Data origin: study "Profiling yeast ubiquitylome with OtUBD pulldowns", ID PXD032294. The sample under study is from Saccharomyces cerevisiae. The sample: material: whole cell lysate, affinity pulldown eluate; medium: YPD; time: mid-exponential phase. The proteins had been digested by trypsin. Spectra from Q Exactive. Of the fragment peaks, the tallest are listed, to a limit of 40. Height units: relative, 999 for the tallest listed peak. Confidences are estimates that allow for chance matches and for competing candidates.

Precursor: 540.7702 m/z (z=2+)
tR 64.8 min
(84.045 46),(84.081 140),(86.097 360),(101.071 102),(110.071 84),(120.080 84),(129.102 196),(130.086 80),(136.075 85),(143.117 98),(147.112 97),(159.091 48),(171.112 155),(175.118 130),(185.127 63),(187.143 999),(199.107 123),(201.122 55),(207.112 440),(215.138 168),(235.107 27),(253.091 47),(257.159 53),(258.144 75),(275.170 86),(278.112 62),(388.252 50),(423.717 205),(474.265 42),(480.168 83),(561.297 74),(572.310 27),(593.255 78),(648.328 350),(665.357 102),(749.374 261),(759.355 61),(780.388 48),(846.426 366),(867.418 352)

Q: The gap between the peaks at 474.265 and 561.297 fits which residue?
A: The difference is 87.032, which corresponds to serine (S), residue mass 87.032.

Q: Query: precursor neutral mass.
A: Evaluating 2 × (m/z − 1.00728) gives 1079.526 Da.

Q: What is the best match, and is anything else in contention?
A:
1. SFPTSSAIDR - 99%

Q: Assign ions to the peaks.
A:
- 86.097: imm L/I
- 120.080: imm F
- 175.118: y_1
- 207.112: a_2
- 235.107: b_2
- 423.717: y_8++
- 474.265: y_4
- 561.297: y_5
- 648.328: y_6
- 749.374: y_7
- 846.426: y_8